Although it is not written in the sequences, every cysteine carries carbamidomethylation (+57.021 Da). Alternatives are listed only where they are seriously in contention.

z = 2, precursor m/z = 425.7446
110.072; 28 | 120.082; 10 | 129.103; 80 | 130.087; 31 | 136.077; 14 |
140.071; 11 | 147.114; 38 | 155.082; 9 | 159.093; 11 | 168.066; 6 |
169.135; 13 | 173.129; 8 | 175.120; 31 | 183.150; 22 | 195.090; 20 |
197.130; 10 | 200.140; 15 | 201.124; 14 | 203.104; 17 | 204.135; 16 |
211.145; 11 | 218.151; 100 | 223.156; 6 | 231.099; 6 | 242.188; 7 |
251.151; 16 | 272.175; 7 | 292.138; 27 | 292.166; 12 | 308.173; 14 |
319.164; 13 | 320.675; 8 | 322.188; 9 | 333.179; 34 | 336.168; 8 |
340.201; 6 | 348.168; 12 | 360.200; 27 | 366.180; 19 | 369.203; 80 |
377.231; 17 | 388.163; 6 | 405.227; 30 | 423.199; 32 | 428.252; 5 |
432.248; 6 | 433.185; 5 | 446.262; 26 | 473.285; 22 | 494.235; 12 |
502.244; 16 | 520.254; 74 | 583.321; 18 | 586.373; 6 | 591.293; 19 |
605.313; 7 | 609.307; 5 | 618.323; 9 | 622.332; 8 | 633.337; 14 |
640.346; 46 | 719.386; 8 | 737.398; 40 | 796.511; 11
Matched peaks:
imm H	110.072
y1-18	129.103
y1-17	130.087
y1	147.114
internal PG	155.082
a2	183.150
internal GH	195.090
y2-18	200.140
y2-17	201.124
b2	211.145
y2	218.151
internal HL-28	223.156
internal HL	251.151
y5^2	292.166
internal GHL	308.173
y6^2	320.675
y3	333.179
y7-18^2	360.200
internal HLD	366.180
y7^2	369.203
a4	377.231
b4	405.227
internal GHLD	423.199
y4-18	428.252
y4	446.262
internal PGHLD	520.254
y5	583.321
internal PGHLDA	591.293
y6-18	622.332
b6	633.337
y6	640.346
y7-18	719.386
y7	737.398
Shortlist:
1. LPGHLDAK (prob. 0.99)
Modified residues: none; Molecular formula: C38H63N11O11; Precursor mass error: +4.5 ppm; Bond coverage: 7 of 7; Order not shown by the fragments: none

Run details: Sample from Homo sapiens. Spectra were acquired by HCD fragmentation.